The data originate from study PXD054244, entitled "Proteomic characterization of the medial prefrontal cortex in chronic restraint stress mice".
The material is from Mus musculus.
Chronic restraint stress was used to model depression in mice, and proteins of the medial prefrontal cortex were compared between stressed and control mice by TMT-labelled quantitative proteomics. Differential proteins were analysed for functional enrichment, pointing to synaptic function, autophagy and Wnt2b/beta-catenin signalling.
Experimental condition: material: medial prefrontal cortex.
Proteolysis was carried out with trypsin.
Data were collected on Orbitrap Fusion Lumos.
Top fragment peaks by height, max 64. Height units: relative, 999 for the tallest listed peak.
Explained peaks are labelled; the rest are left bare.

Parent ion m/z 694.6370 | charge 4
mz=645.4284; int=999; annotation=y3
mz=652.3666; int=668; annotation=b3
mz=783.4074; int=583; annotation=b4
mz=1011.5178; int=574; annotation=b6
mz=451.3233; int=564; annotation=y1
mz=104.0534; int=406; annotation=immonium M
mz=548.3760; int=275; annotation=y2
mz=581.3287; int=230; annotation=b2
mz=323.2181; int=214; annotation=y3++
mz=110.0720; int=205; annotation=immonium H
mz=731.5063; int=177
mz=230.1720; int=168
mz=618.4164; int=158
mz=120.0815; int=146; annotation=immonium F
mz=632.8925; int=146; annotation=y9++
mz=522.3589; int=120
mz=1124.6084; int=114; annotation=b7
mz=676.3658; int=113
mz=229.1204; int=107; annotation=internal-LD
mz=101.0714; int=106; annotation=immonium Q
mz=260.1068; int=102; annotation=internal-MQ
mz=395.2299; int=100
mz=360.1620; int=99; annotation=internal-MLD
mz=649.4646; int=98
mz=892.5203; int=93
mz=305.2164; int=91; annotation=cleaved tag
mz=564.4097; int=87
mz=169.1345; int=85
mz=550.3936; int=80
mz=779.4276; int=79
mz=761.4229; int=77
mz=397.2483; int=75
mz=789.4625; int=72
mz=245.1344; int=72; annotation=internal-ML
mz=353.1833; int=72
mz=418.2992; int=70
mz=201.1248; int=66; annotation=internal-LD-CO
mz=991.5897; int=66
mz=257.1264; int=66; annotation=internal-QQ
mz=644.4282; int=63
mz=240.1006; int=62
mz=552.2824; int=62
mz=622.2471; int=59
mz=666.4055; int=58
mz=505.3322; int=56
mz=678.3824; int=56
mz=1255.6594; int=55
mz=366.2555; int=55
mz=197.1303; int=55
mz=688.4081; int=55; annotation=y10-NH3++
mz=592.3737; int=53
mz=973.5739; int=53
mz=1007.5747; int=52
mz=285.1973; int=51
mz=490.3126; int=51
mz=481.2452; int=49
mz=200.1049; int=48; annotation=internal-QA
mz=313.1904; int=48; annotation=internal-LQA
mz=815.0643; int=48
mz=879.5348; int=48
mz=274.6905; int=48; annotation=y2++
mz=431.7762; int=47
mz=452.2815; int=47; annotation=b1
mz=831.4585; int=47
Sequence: (+304.21)-FEAMLDLMQQLQALGHPPK(+304.21)
Estimated probability: 99%
Calculated mass: 2774.5109 Da; Bonds covered: 10 of 18; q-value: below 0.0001; Source protein: Peroxisomal biogenesis factor 19 (Pex19, Q8VCI5); Protein's organism: Mus musculus; Precursor neutral mass: 2774.519 Da